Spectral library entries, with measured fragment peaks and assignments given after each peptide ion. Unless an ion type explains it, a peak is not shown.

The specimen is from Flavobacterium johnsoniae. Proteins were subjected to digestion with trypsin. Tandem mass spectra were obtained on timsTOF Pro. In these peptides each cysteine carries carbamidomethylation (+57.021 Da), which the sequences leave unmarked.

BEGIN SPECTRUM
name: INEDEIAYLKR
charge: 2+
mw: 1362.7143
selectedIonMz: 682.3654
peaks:
228.132 [0.068] [b2];
340.155 [0.039] [b3-NH3];
357.174 [0.069] [b3];
359.121 [0.036] [internal-NED];
416.299 [0.113] [y3];
472.199 [0.030] [b4];
488.161 [0.084] [internal-NEDE];
504.281 [0.027] [y8^2+];
559.802 [0.024] [y9-H2O^2+];
568.797 [0.177] [y9^2+];
579.368 [0.103] [y4];
584.221 [0.046] [b5-NH3];
601.246 [0.063] [b5];
625.820 [0.144] [y10^2+];
650.398 [0.304] [y5];
673.854 [0.048] [parent-NH3^2+];
763.488 [0.161] [y6];
892.518 [0.118] [y7];
1007.557 [0.285] [y8];
1136.595 [0.191] [y9];
1250.649 [0.065] [y10];
1363.717 [1.000] [parent]
END SPECTRUM
Estimated probability: 0.99

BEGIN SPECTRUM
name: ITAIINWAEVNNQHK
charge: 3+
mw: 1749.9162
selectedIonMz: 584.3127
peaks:
387.168 [0.164] [internal-WAE];
399.267 [0.148] [b4];
434.715 [0.176] [y7^2+];
578.311 [0.300] [parent-H2O^3+];
620.299 [0.291] [y10^2+];
722.370 [0.155] [y6-NH3];
733.377 [0.491] [y12^2+];
739.379 [0.255] [y6];
768.896 [0.400] [y13^2+];
868.429 [0.754] [y7];
939.467 [0.476] [y8];
1239.595 [0.185] [y10];
1637.844 [1.000] [y14]
END SPECTRUM
Estimated probability: 0.99